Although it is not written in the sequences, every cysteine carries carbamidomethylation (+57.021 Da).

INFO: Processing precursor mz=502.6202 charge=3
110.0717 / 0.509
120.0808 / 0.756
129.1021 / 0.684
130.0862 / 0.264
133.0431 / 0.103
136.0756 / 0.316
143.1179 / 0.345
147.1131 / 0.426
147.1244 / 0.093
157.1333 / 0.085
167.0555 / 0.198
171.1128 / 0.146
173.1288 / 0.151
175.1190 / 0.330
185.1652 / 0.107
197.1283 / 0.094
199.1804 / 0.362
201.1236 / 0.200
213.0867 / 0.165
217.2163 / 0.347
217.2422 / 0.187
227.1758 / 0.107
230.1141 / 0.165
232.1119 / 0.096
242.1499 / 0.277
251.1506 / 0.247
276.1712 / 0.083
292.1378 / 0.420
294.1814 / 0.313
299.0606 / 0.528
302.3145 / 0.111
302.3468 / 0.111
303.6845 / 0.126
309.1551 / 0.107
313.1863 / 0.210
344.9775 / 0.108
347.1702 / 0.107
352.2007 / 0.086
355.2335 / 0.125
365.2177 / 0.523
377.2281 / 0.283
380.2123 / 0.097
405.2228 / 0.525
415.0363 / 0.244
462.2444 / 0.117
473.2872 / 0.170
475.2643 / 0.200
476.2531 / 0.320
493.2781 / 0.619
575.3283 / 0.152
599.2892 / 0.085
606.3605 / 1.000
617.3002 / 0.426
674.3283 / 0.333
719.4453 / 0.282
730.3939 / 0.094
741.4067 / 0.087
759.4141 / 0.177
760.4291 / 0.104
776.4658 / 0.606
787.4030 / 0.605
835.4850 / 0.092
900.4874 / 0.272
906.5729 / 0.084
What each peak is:
147.1131  y1+
294.1814  y2+
365.2177  y3+
493.2781  y4+
606.3605  y5+
303.6845  y5++
719.4453  y6+
776.4658  y7+
292.1378  b3+
405.2228  b4+
617.3002  b6+
309.1551  b6++
730.3939  b7+
787.4030  b8+
900.4874  b9+
129.1021  y1-H2O+
130.0862  y1-NH3+
276.1712  y2-H2O+
475.2643  y4-H2O+
476.2531  y4-NH3+
599.2892  b6-H2O+
377.2281  a4+
759.4141  a8+
143.1179  internal LG-CO
171.1128  internal LG
199.1804  internal LI-CO
213.0867  internal PD
227.1758  internal LI
242.1499  internal IQ
251.1506  internal HI
313.1863  internal IQA
347.1702  internal QAF
355.2335  internal LIQ
110.0717  imm(H)
120.0808  imm(F)
Best candidate: GPHIPDLGLIQAFK
ID confidence: 99%
Other candidates: none
PTMs: none | Calculated monoisotopic mass: 1504.8402 Da | Precursor mass error: -0.9 ppm | Explained intensity: 71% | Bonds covered: 10 of 13 | Protein: threonine--tRNA ligase (QR46_2508, A0A132NTT6) | Residues: 221-234 | Order not fixed by the main ion series: G1-H3, P5-D6

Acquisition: Source organism: Giardia duodenalis assemblage B. Sample details: strain: WBC6; material: trophozoites; genotype: wild type (untransfected); medium: modified TYI-S-33. Protease used: trypsin. Spectra were recorded on Q Exactive HF using HCD fragmentation.